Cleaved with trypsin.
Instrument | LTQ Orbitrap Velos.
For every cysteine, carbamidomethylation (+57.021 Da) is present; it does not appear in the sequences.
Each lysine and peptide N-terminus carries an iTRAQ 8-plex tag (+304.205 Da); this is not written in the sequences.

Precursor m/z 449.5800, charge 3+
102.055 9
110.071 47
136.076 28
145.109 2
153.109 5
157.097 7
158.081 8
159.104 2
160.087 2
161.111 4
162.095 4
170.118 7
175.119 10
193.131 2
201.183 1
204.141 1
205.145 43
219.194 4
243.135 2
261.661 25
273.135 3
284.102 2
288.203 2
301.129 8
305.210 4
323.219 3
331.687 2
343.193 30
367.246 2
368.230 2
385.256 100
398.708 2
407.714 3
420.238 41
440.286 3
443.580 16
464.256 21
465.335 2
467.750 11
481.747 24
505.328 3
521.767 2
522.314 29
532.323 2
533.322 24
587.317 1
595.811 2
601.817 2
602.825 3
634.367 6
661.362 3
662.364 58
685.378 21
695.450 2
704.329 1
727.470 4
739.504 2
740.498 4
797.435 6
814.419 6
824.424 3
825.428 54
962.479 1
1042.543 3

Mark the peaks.
immonium E = 102.055; immonium H = 110.071; immonium Y = 136.076; y1 = 175.119; y3 2+ = 193.131; internal LE = 243.135; y4 2+ = 261.661; internal YH-CO = 273.135; y2 = 288.203; internal YH = 301.129; cleaved tag = 305.210; y5 2+ = 343.193; y3-H2O = 367.246; y3-NH3 = 368.230; y3 = 385.256; y6-H2O 2+ = 398.708; y6 2+ = 407.714; b1 = 420.238; prec-H2O 3+ = 443.580; y7 2+ = 464.256; b5 2+ = 481.747; a2 = 505.328; y4 = 522.314; b2 = 533.322; a3 = 634.367; b3 = 662.364; y5 = 685.378; a4 = 797.435; y6 = 814.419; b4 = 825.428; b5 = 962.479

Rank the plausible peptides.
DLEYHPLR (confidence 99%)

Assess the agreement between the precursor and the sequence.
Calculated m/z: 449.5838; error: -8.6 ppm.

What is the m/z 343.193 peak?
The peak at m/z 343.193 belongs to y5 2+, i.e. the last 5 residues (YHPLR), charge 2+.

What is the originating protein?
Iron starvation induced protein (ISIP1, B7GA90), residues 128 to 135.